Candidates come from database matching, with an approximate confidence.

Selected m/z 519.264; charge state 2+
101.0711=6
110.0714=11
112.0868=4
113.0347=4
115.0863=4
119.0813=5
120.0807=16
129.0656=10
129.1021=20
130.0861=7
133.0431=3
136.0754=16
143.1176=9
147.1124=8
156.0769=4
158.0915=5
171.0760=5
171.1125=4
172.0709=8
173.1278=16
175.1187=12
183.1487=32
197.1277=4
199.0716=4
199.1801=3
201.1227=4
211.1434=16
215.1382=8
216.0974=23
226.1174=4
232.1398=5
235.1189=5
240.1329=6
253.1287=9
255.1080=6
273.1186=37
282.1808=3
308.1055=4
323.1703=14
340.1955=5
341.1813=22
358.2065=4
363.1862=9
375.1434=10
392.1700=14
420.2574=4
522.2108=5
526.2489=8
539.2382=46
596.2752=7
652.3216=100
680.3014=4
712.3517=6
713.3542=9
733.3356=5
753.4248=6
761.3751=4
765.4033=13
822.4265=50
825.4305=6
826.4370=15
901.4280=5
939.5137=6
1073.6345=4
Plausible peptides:
* TNGILFC(+57.02)GR (99%)
Molecular formula: C44H72N14O13S | Calculated monoisotopic mass: 1036.5124 Da | Share of listed intensity explained: 51% | Bonds covered: 7 of 8 | From protein: Serpin B6 (SERPINB6, P35237) | Species: Homo sapiens | Measured neutral mass: 1036.513 Da
Peak assignments: 112.0868 = imm. R-NH3, 120.0807 = imm. F, 133.0431 = imm. C(cam), 143.1176 = int. GI-CO, 158.0915 = y1-NH3, 171.1125 = int. GI, 172.0709 = int. NG, 175.1187 = y1, 199.0716 = b2-NH3, 216.0974 = b2, 232.1398 = y2, 255.1080 = b3-H2O, 273.1186 = b3, 308.1055 = int. FC(+57.02), 375.1434 = y3-NH3, 392.1700 = y3, 522.2108 = y4-NH3, 539.2382 = y4, 652.3216 = y5, 765.4033 = y6, 822.4265 = y7

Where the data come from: Species: Homo sapiens. Recorded for this sample: strain: peripheral blood mononuclear cells; material: whole cell lysate; extract: affinity pull-down on immobilised UNC0965 (biotinylated UNC0638). Protein digestion was performed with trypsin. Acquisition instrument: Q Exactive. Where isotope peaks gave a fragment's charge, it was converted to its singly charged m/z.